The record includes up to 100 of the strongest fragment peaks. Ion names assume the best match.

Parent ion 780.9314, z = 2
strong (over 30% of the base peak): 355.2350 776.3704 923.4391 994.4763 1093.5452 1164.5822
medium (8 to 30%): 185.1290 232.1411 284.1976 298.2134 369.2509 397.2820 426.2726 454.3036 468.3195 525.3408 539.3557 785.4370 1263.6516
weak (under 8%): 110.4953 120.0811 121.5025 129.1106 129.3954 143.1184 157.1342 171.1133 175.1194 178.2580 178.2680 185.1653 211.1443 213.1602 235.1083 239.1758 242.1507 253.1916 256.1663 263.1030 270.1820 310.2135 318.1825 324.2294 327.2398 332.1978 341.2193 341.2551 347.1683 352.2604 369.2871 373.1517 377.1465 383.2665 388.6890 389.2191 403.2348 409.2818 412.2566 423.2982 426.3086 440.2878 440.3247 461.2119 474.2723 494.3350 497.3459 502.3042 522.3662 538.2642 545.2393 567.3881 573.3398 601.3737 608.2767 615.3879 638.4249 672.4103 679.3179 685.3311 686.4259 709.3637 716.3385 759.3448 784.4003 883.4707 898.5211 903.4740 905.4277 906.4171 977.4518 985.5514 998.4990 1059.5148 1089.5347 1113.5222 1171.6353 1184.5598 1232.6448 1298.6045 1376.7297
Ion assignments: y1 (175.12); y2 (232.14); y3 (347.17); y4 (461.21); y5 (608.28); y6 (679.32); y7 (776.37); y7 2+ (388.69); y8 (923.44); y9 (994.48); y10 (1093.55); y11 (1164.58); y12 (1263.65); y13 (1376.73); b2 (185.13); b3 (298.21); b4 (397.28); b5 (468.32); b6 (567.39); b7 (638.42); y7-NH3 (759.34); y8-H2O (905.43); y8-NH3 (906.42); y9-NH3 (977.45); a2 (157.13); a4 (369.29); a5 (440.32); internal-VA-CO (143.12); internal-VA (171.11); internal-IV-CO (185.17); internal-IV (213.16); internal-AVA (242.15); internal-VAV (270.18); internal-AIV (284.20); internal-VAF (318.18); internal-VAVA (341.22); internal-AIVA (355.24); internal-FND (377.15); internal-IVAV (383.27); internal-AVAF (389.22); internal-PAFND (545.24); imm. F (120.08)
Best candidate: LAIVAVAFPAFNDGR (prob. 0.99)
PTMs: none
Chemical formula: C73H113N19O19
Calculated monoisotopic mass: 1559.8460 Da
Error: +1.4 ppm
Cleavages seen: 13 of 14
Protein: Hypothetical conserved protein (RHE_CH01961, Q2K8T9)
Position in protein: 70-84
Organism: Rhizobium etli
Order not fixed by the main ion series: L1-A2

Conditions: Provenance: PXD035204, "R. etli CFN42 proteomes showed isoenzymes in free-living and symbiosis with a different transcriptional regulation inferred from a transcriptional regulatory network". Derived from Rhizobium etli CFN 42. Recorded for this sample: strain: CFN42; material: free-living cells; setting: free-living culture; time: 6 h growth; medium: minimal medium with ammonium chloride and succinate. Digestion protease: trypsin. The spectra come from LTQ, and fragmentation was by HCD.